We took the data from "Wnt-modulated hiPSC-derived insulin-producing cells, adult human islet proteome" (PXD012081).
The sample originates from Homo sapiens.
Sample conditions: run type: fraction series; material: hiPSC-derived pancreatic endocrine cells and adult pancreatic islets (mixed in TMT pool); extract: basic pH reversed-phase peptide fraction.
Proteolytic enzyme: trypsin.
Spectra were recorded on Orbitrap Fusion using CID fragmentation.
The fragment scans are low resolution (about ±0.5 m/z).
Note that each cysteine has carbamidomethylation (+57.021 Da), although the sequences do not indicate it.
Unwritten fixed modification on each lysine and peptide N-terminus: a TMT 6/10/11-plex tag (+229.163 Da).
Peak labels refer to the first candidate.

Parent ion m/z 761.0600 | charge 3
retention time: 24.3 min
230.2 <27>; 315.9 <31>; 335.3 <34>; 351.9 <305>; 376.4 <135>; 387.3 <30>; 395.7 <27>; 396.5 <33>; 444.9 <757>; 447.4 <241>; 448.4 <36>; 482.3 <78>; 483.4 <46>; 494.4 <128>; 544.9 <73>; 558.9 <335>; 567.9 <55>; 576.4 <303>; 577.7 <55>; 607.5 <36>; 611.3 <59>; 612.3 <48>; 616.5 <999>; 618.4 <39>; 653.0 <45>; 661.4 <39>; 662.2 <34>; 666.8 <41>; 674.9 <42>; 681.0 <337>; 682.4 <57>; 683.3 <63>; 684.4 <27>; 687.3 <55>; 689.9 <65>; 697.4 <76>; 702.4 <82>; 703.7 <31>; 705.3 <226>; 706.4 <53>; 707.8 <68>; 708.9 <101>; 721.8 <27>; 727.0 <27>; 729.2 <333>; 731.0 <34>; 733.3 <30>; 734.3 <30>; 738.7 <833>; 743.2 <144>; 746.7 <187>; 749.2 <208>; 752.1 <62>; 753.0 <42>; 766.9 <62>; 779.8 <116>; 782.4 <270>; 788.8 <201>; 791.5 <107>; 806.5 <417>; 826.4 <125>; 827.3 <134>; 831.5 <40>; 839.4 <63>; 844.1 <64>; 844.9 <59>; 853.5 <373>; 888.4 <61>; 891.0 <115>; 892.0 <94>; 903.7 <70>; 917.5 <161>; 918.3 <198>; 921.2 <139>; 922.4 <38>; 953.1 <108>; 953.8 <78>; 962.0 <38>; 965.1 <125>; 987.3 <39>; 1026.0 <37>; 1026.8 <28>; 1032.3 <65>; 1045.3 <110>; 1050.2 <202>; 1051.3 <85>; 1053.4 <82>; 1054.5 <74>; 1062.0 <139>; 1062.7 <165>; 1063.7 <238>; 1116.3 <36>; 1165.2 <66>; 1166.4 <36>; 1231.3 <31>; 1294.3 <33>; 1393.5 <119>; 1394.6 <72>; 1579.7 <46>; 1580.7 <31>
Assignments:
  351.9 b2++
  376.4 y1+
  387.3 b3++
  444.9 b4++
  447.4 y2+
  448.4 y2+ M+1
  494.4 b5++
  558.9 b6++
  576.4 y3+
  616.5 b7++
  681.0 b8++
  687.3 y4-H2O+
  697.4 y10++
  702.4 b2+
  705.3 y4+
  706.4 y4+ M+1
  738.7 b9++
  779.8 b10-H2O++
  788.8 b10++
  806.5 y5+
  853.5 b11++
  918.3 b12++
  953.8 b13++
  1393.5 y10+
  1394.6 y10+ M+1
  1579.7 y12+
  1580.7 y12+ M+1
Candidate peptides:
#1 KDADVEDEDTEEAK (prob. 99%)
Mods: only the fixed ones; Monoisotopic mass: 2280.1578 Da; Error: +0.2 ppm; Matched intensity: 54%; Cleavages seen: 12 of 13; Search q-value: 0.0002; Protein match: RNA helicase aquarius (AQR, O60306); Organism: Homo sapiens